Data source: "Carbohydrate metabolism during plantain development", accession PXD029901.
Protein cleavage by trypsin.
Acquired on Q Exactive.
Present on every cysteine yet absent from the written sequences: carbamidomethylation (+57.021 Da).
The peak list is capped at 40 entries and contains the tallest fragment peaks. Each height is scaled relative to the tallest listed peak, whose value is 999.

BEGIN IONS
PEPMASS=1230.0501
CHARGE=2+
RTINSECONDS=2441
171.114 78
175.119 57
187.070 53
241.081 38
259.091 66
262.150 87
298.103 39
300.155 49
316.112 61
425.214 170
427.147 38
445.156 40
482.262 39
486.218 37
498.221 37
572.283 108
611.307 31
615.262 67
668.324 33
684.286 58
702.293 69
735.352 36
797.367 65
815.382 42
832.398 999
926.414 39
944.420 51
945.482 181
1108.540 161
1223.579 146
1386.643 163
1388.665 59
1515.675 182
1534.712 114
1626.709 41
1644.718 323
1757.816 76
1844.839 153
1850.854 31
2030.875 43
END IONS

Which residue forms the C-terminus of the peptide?
Arginine [R].

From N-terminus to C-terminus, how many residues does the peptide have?
Residues: 20.

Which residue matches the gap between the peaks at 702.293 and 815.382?
The gap equals 113.089 and corresponds to leucine or isoleucine (L/I), which has a residue mass of 113.084.

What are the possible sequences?
AVEEGESIEEYDYLPYFYSR, near certain

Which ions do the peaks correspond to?
  171.114 b2+
  175.119 y1+
  187.070 internal-EG
  241.081 internal-EE-H2O
  259.091 internal-EE
  262.150 y2+
  298.103 internal-EEG-H2O
  300.155 b3+
  316.112 internal-EEG
  425.214 y3+
  445.156 internal-EEGE
  486.218 b5+
  572.283 y4+
  615.262 b6+
  684.286 b7-H2O+
  702.293 b7+
  735.352 y5+
  797.367 b8-H2O+
  815.382 b8+
  832.398 y6+
  926.414 b9-H2O+
  944.420 b9+
  945.482 y7+
  1108.540 y8+
  1223.579 y9+
  1386.643 y10+
  1515.675 y11+
  1626.709 y12-H2O+
  1644.718 y12+
  1757.816 y13+
  1844.839 y14+

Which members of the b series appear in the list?
b2, b3, b5, b6, b7, b8 and b9.

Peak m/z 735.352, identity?
The ion y5+ gives the peak at m/z 735.352; it corresponds to the last 5 residues (YFYSR), charge 1+.

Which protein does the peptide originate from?
monodehydroascorbate reductase (NADH) (GSMUA_76940.1, A0A804I5K1, Musa acuminata), residues 331 to 350.

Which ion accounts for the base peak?
The signal at m/z 832.398 corresponds to y6+, namely the last 6 residues (PYFYSR), charge 1+.